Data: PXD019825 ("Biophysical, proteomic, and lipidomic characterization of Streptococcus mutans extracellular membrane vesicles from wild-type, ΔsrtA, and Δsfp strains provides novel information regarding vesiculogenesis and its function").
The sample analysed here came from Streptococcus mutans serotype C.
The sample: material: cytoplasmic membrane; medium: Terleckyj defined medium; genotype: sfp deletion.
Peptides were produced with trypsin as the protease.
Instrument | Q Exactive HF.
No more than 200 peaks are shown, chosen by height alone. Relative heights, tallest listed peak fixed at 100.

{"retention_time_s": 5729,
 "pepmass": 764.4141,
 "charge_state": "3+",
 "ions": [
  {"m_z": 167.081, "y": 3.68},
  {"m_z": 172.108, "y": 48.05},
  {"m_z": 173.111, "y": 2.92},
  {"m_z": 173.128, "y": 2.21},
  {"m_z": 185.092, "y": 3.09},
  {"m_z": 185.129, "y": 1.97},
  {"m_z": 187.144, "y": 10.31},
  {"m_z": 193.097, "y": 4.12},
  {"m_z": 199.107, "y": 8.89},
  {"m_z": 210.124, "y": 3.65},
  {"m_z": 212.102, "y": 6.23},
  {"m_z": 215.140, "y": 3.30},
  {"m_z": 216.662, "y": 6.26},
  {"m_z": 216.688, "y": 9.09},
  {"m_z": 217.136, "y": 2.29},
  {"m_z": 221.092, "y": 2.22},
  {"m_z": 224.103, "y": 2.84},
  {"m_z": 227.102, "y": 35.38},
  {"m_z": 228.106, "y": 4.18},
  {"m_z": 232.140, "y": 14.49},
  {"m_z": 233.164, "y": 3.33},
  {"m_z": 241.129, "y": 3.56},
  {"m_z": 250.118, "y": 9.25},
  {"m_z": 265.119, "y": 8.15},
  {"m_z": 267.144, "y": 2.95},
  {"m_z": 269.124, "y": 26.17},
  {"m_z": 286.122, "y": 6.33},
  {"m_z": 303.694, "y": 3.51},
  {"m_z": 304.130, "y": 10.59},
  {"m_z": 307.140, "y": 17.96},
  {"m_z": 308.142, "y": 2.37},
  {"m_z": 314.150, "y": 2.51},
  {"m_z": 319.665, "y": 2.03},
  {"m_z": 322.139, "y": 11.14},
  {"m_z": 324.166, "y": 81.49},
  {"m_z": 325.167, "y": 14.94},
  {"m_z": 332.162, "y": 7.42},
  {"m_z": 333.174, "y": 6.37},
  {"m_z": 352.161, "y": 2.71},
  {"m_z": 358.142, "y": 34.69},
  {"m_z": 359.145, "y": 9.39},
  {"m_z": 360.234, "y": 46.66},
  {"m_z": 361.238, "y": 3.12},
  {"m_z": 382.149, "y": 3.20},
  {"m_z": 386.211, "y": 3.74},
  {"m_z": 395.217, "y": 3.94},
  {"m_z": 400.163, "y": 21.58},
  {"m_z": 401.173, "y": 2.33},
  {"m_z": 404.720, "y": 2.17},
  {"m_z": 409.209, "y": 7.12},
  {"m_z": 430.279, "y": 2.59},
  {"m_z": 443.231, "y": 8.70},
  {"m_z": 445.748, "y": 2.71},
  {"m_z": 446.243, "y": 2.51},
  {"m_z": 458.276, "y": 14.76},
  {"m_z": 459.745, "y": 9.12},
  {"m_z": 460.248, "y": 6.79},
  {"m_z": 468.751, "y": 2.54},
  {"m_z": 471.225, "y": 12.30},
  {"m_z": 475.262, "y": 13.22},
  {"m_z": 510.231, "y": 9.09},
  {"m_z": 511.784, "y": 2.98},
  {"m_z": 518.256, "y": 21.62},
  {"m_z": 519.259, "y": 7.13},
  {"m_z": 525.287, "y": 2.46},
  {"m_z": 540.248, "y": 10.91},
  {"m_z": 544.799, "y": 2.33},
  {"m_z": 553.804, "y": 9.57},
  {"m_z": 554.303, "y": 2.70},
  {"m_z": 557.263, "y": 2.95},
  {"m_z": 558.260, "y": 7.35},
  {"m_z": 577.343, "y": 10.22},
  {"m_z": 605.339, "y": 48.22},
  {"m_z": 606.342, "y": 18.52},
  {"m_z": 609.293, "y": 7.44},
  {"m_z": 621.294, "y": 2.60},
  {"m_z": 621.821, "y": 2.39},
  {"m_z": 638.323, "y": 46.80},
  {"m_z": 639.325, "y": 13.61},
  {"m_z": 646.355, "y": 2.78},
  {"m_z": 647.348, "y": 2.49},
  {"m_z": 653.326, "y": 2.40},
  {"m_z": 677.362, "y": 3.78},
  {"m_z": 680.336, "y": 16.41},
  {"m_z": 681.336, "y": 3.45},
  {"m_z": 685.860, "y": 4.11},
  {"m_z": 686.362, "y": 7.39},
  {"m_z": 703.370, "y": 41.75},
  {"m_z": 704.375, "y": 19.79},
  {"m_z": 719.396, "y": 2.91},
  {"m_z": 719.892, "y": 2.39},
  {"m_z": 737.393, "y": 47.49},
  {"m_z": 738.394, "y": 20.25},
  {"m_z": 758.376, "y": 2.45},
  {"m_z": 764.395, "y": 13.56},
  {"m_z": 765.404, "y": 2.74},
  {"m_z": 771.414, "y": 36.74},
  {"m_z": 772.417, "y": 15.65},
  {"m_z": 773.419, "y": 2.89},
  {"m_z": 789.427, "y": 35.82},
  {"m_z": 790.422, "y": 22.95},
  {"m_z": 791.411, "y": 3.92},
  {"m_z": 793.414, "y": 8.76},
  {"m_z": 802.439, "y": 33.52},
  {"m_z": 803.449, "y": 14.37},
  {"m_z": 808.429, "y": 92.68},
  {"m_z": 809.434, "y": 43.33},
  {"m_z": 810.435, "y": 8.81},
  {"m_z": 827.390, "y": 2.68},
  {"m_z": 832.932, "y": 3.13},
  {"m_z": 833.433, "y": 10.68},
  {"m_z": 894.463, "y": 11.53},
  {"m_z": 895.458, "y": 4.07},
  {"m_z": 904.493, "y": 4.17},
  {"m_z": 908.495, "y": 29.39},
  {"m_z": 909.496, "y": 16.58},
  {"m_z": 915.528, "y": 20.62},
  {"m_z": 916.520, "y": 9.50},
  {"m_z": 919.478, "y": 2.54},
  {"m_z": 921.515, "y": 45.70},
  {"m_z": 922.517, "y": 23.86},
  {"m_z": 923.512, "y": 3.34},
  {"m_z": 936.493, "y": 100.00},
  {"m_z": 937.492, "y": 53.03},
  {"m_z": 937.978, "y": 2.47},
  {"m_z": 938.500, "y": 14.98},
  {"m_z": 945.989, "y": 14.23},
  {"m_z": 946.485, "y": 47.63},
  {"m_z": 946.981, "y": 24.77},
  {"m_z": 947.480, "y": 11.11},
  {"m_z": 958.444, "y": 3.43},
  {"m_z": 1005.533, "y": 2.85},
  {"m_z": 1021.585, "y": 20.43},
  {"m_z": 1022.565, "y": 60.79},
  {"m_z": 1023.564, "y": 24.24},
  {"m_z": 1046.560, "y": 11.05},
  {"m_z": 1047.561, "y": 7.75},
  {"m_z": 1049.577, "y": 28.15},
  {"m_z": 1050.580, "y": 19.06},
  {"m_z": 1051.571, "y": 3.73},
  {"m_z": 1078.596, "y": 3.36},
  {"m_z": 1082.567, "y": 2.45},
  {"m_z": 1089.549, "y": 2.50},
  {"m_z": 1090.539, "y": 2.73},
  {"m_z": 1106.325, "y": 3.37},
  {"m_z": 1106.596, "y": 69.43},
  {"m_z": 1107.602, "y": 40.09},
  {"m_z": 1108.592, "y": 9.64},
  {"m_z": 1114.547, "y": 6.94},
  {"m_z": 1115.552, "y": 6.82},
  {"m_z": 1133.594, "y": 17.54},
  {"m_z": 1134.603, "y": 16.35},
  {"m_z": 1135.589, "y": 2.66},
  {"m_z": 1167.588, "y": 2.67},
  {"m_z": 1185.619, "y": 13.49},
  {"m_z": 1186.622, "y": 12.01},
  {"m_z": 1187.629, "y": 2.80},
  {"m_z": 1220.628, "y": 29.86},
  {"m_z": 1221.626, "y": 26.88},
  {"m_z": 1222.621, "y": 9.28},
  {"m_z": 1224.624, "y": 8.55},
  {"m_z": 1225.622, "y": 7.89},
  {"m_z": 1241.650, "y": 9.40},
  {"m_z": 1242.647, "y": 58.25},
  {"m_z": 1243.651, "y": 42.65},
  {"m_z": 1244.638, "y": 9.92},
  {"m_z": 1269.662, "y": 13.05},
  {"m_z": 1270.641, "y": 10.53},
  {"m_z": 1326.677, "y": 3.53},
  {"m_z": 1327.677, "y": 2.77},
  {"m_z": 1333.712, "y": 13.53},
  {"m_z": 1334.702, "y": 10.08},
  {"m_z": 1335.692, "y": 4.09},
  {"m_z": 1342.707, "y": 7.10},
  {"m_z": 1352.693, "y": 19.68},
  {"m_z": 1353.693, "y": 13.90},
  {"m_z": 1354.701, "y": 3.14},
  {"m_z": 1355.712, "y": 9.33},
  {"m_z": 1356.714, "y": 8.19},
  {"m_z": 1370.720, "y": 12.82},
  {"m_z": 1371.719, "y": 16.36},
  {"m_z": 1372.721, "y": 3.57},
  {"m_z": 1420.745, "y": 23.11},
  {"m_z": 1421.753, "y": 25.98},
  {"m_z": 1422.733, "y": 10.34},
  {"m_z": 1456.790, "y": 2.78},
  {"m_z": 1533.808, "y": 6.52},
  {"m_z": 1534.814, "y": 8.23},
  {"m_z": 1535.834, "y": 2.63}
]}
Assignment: RSTIFPSFIGYTIAVYDGRK (99%)
PTMs: none
Molecular formula: C107H163N27O29
Theoretical neutral mass: 2290.2110 Da
Share of listed intensity explained: 57%
Backbone bonds with an ion: 13 of 19
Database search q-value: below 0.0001
Protein: Small ribosomal subunit protein uS19 (rpsS, A0AAX1K100)
Protein's organism: Streptococcus mutans
Stretches of unproven order: R1-I4, P6-S7, G18-K20
Fragment assignments: 167.081: int. PS-H2O, 172.108: y3-NH3(2+), 185.092: int. PS, 185.129: int. IA, 187.144: int. TI-CO, 193.097: int. GY-CO, 215.140: int. TI, 221.092: int. GY, 265.119: int. YT, 304.130: int. GYT-H2O, 314.150: int. FPS-H2O, 319.665: y5(2+), 322.139: int. GYT, 332.162: int. FPS, 360.234: y3, 361.238: y3 13C, 386.211: b7-H2O(2+), 395.217: b7(2+), 404.720: y7(2+), 430.279: a4, 458.276: b4, 459.745: b8-H2O(2+), 460.248: b8-H2O(2+) 13C, 468.751: b8(2+), 475.262: y4, 511.784: y9(2+), 525.287: b9(2+), 544.799: b10-H2O(2+), 553.804: b10(2+), 554.303: b10(2+) 13C, 577.343: a5, 605.339: b5, 606.342: b5 13C, 621.294: y5-NH3, 621.821: y11(2+), 638.323: y5, 639.325: y5 13C, 685.860: b12(2+), 737.393: y6, 738.394: y6 13C, 771.414: b7-H2O, 772.417: b7-H2O 13C, 773.419: b7-H2O 13C2, 789.427: b7, 791.411: y7-NH3, 808.429: y7, 809.434: y7 13C, 810.435: y7 13C2, 904.493: y8-NH3, 908.495: a8, 909.496: a8 13C, 919.478: b8-NH3, 921.515: y8, 922.517: y8 13C, 923.512: y8 13C2, 936.493: b8, 937.492: b8 13C, 938.500: b8 13C2, 1005.533: y9-NH3, 1021.585: a9, 1022.565: y9, 1023.564: y9 13C, 1049.577: b9, 1050.580: b9 13C, 1106.596: b10, 1107.602: b10 13C, 1185.619: y10, 1186.622: y10 13C, 1187.629: y10 13C2, 1224.624: y11-H2O, 1225.622: y11-H2O 13C, 1242.647: y11, 1243.651: y11 13C, 1269.662: b11, 1342.707: a12, 1352.693: b12-H2O, 1353.693: b12-H2O 13C, 1354.701: b12-H2O 13C2, 1355.712: y12, 1356.714: y12 13C, 1370.720: b12, 1371.719: b12 13C, 1372.721: b12 13C2